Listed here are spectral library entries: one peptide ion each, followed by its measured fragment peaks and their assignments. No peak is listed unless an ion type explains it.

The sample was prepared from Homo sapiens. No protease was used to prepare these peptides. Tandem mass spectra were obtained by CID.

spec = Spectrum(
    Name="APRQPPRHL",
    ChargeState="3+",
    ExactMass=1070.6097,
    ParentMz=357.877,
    x=[132.1020, 213.1340, 227.1315, 261.6617, 269.1592, 275.6589, 310.1880, 334.1995, 352.2023, 402.2360, 425.2607, 452.2677, 453.2573, 462.2528, 470.7652, 492.2783, 500.7950, 522.3168],
    i=[0.06, 0.04, 0.03, 0.01, 0.02, 0.03, 0.05, 0.12, 0.20, 0.13, 0.02, 0.04, 0.09, 0.13, 1.00, 0.04, 0.16, 0.11],
    assignment=["y(1)", "y(3)++", "b(4)++", "y(4)++", "y(2)", "b(5)++", "y(5)++", "y(8)+++", "precursor-NH3+++", "b(7)++", "y(3)", "y(7)++", "b(4)", "b(8)-NH3++", "b(8)++", "y(8)-NH3++", "y(8)++", "y(4)"]
)
Probability: 99%